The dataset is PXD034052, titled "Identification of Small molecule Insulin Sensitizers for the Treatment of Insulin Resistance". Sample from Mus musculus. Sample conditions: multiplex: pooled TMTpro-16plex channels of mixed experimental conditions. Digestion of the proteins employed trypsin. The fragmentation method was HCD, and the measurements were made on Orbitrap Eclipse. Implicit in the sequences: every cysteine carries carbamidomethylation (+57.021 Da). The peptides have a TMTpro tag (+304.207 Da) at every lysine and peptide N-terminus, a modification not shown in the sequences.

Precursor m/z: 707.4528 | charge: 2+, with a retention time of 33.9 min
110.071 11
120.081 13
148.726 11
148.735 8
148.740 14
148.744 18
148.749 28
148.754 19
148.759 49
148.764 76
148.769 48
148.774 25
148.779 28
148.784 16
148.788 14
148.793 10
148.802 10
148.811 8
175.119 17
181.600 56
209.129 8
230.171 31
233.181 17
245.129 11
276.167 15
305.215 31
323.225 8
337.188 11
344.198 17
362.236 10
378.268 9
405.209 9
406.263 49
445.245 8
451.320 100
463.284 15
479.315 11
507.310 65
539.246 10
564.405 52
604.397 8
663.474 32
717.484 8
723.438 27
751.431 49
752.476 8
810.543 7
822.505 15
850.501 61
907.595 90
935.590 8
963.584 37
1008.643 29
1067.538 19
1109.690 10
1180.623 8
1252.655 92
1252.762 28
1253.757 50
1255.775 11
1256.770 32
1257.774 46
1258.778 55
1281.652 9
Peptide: TTPFVIK [99%]
Elemental formula: C55[13C]14H114N10[15N]4O16; Error: +1.6 ppm; Intensity explained: 42%; Backbone bonds with an ion: 6 of 6; Measured neutral mass: 1412.891 Da; Stretches of unproven order: none
Fragment assignments:
- imm. F, 120.081
- cleaved tag, 305.215
- int PFV, 344.198
- a1, 378.268
- b1, 406.263
- int TPFV, 445.245
- y1, 451.320
- a2, 479.315
- b2, 507.310
- y2, 564.405
- y3, 663.474
- a4, 723.438
- b4, 751.431
- y4, 810.543
- a5, 822.505
- b5, 850.501
- y5, 907.595
- a6, 935.590
- b6, 963.584
- y6, 1008.643